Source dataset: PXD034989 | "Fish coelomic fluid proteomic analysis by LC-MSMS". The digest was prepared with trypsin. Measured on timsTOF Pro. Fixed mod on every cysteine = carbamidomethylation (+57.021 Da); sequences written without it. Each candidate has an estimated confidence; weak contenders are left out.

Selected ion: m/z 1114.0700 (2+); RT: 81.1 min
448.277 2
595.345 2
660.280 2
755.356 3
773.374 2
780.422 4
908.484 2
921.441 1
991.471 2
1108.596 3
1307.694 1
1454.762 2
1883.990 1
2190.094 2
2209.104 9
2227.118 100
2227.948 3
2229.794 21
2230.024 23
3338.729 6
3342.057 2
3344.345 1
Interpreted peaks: y4 (448.277), y5 +F (595.345), y7 +GQ (780.422), y8 +Q (908.484), y10 +SL (1108.596), y12 +AQ (1307.694), y13 +F (1454.762), y18 (1883.990), b7 (660.280), b8 +I (773.374), b10 +FA (991.471), b8-H2O (755.356), prec (2227.118)
Proposed sequence: IDDGTGTIFAQSLQGQFSITK, highly likely, 90%
Formula: C98H155N25O34 | Mass error: +3.9 ppm | Explained intensity: 65%